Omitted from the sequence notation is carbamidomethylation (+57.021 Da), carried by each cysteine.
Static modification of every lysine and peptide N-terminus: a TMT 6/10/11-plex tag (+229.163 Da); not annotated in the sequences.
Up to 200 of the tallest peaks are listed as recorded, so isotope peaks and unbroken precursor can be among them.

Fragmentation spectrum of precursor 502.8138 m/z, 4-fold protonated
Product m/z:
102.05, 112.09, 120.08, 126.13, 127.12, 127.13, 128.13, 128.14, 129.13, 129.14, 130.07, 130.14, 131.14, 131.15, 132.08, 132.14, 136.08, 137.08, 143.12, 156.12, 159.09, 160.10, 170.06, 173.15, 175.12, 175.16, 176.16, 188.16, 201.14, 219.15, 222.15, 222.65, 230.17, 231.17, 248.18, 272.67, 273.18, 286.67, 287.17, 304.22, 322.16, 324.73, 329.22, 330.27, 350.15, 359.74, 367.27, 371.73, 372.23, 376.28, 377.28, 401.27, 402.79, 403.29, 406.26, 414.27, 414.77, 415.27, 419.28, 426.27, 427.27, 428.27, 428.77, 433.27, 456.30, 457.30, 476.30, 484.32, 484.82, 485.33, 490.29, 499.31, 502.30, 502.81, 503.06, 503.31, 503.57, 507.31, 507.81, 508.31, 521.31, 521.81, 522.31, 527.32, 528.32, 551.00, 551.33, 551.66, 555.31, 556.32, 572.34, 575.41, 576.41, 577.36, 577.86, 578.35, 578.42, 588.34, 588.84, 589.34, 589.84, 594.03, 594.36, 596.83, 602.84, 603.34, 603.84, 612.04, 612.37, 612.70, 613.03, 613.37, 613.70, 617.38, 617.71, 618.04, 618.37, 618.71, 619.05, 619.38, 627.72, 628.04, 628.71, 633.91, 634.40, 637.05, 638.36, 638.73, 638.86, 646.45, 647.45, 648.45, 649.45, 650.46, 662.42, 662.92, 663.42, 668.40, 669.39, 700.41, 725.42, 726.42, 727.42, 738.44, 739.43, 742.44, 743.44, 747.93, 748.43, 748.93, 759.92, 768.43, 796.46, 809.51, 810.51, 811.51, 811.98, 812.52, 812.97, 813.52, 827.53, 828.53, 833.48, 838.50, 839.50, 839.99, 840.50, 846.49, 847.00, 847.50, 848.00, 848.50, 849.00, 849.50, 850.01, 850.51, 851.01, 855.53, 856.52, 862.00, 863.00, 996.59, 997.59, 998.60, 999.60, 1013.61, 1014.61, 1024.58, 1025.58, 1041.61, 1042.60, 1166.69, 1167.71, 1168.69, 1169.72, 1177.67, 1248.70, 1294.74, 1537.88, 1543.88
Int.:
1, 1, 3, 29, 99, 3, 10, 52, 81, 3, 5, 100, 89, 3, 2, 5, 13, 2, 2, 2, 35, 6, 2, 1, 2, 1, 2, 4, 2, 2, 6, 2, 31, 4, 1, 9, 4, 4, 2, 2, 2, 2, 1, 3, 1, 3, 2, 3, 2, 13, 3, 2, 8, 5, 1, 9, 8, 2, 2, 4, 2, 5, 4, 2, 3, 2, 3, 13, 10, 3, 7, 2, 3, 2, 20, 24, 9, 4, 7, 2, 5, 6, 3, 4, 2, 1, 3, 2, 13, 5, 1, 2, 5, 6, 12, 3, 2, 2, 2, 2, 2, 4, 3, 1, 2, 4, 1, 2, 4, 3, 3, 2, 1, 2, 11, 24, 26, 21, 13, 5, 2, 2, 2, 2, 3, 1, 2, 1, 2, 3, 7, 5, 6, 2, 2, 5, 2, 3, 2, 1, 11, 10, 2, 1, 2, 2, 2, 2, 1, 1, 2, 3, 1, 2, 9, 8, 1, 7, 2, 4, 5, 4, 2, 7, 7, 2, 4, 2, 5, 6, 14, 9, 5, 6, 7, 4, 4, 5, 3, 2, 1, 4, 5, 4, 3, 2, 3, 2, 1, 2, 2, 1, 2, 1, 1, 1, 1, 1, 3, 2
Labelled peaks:
Imm-E: 102.05
Imm-R-NH3: 112.09
reporter ion: 126.13
reporter ion: 127.12
reporter ion: 127.13
reporter ion: 128.13
reporter ion: 128.14
reporter ion: 129.13
reporter ion: 129.14
reporter ion: 130.14
reporter ion: 131.14
reporter ion: 131.15
reporter ion M+1: 132.14
Imm-Y: 136.08
Imm-Y M+1: 137.08
Imm-W: 159.09
Imm-W M+1: 160.10
b2²⁺: 222.15
b2²⁺ M+1: 222.65
whole tag: 230.17
whole tag M+1: 231.17
b3²⁺: 286.67
b3²⁺ M+1: 287.17
y2²⁺: 367.27
b5²⁺: 371.73
b5²⁺ M+1: 372.23
y1: 376.28
y1 M+1: 377.28
y3²⁺: 402.79
y3²⁺ M+1: 403.29
b2-NH3: 426.27
b2-NH3 M+1: 427.27
b6²⁺: 428.27
b6²⁺ M+1: 428.77
y4²⁺: 484.32
y4²⁺ M+1: 484.82
y4²⁺ M+2: 485.33
precursor⁴⁺: 502.81
b7²⁺: 521.31
b7²⁺ M+1: 521.81
b7²⁺ M+2: 522.31
b3-NH3: 555.31
b3-NH3 M+1: 556.32
b3: 572.34
b8²⁺: 602.84
y6²⁺: 633.91
b9²⁺: 638.36
b9²⁺ M+1: 638.86
y7²⁺: 662.42
b4-NH3: 668.40
b5-NH3: 725.42
b5-NH3 M+1: 726.42
b5-NH3 M+2: 727.42
b5: 742.44
b5 M+1: 743.44
a6: 827.53
a6 M+1: 828.53
b6-NH3: 838.50
b6-NH3 M+1: 839.50
b6-NH3 M+2: 840.50
b6: 855.53
b6 M+1: 856.52
a7: 1013.61
b7-NH3: 1024.58
b7-NH3 M+1: 1025.58
b7: 1041.61
Putative IDs: {"GREIGLWYAKK": "firm"}
Mass error: +1.1 ppm
Explained intensity: 59%
Bond coverage: 9 of 10
From protein: ATP-dependent DNA/RNA helicase DHX36 (Dhx36, Q8VHK9)
Taxon: Mus musculus
Measured neutral mass: 2007.226 Da

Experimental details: The sample was obtained from Mus musculus. The sample: strain: C3H/10T1/2; material: cell lysate; extract: 4xS1m aptamer RNA pulldown, RNase A eluate. The proteins underwent trypsin digestion. For these measurements the instrument was LTQ Orbitrap Elite and fragmentation was done by HCD.